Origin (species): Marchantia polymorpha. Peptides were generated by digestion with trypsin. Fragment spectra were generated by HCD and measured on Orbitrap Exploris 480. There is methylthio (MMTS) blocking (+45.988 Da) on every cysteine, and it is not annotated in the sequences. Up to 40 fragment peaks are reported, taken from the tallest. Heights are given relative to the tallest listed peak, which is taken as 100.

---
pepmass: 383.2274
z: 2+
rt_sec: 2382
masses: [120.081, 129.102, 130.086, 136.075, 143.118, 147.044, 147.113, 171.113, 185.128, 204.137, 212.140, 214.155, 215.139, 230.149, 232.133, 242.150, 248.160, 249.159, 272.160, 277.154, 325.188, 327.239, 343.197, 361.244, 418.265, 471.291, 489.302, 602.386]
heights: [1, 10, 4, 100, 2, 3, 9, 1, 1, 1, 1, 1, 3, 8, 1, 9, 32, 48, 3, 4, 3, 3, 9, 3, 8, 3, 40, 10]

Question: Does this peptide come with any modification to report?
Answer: None to report.

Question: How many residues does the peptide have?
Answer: 7 residues long.

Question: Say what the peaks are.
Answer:
147.113 y1
248.160 y2
361.244 y3
418.265 y4
489.302 y5
602.386 y6
277.154 b2
129.102 y1-H2O
130.086 y1-NH3
230.149 y2-H2O
471.291 y5-H2O
249.159 a2
143.118 int. GI-CO
171.113 int. GI
185.128 int. IA
215.139 int. IT
242.150 int. IAG
272.160 int. GIT
343.197 int. AGIT
136.075 Imm-Y

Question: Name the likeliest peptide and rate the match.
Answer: {"YIAGITK": "99%"}

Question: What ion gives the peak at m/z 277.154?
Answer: The peak at m/z 277.154 comes from b2, that is, the first 2 residues (YI), charge 1+.

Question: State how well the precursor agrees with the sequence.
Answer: The error is -3.9 ppm, given a calculated m/z of 383.2289.